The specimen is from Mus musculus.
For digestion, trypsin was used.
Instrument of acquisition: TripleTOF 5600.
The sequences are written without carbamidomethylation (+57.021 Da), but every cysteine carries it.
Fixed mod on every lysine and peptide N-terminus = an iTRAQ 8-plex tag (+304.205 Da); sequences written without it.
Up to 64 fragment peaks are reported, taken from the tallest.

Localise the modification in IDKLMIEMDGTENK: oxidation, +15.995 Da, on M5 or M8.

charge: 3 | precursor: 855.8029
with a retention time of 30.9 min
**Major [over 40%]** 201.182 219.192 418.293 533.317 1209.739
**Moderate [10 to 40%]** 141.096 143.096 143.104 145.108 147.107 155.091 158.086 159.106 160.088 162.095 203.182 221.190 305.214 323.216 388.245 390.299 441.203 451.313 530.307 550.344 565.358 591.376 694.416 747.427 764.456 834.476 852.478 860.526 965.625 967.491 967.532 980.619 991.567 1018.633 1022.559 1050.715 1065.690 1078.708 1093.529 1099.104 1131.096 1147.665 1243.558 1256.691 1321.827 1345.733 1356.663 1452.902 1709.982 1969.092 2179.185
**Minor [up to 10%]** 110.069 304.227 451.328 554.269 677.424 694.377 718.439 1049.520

The peptide is IDKLMIEM[+15.9949]DGTENK; the site is M8. When tested against b5 at 1209.739, y8 at 1243.558 and y9 at 1356.663, the placement at M8 holds and the placement at M5 does not.

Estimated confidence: almost certain, 99%
What each peak is: a1 at 390.299; b1 at 418.293; y1 at 451.313; b2 at 533.317; y2 at 565.358; KLM internal at 677.424; y3 at 694.416; y5-H2O at 834.476; y5 at 852.478; b3 at 965.625; y6 at 967.491; b13-NH3²⁺ at 1049.520; b4 at 1078.708; b5 at 1209.739; y8 at 1243.558; y9 at 1356.663